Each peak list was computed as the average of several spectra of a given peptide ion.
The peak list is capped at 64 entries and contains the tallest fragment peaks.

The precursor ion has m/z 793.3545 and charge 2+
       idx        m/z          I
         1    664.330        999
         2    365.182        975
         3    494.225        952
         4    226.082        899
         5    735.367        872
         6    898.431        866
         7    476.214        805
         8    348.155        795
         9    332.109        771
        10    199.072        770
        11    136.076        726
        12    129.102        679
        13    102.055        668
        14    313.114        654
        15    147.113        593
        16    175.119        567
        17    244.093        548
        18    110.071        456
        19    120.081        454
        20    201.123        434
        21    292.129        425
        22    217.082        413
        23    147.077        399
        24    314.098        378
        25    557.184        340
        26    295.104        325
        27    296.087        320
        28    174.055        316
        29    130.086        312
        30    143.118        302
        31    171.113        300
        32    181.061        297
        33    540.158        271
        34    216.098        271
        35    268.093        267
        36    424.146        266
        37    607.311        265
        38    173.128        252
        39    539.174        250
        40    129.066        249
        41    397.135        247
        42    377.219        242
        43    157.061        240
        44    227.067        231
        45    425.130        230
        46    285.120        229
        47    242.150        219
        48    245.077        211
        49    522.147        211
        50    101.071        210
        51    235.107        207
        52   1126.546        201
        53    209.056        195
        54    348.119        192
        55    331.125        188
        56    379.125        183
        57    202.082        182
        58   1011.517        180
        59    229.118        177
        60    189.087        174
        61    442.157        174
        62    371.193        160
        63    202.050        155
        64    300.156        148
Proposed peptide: ENSEDIYAGIEW(+31.99)K (prob. 99%)
Modifications: dioxidation on W12; Elemental formula: C69H100N16O27; Theoretical neutral mass: 1584.6944 Da
Assigned peaks: y5 (664.33), y2 (365.18), y3 (494.23), b2-H2O (226.08), y6 (735.37), y7 (898.43), y3-H2O (476.21), y2-NH3 (348.16), int SED (332.11), int SE-H2O (199.07), immonium Y (136.08), y1-H2O (129.10), a1 (102.06), b3-H2O (313.11), y1 (147.11), b2 (244.09), int DI-CO (201.12), int YAG (292.13), int SE (217.08), b3-NH3 (314.10), b5-H2O (557.18), y1-NH3 (130.09), int GI-CO (143.12), int GI (171.11), a2 (216.10), y4 (607.31), int AG (129.07), b2-NH3 (227.07), int AGI (242.15), int ED (245.08), int AG-CO (101.07), int YA (235.11), y9 (1126.55), int EW(+31.99) (348.12), b3 (331.13), int NS (202.08), y8 (1011.52), int DI (229.12), int SE-CO (189.09), b4-H2O (442.16), int AGIE (371.19), int GIE (300.16)

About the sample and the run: Sample source (organism): Escherichia coli. Fragmentation type: HCD.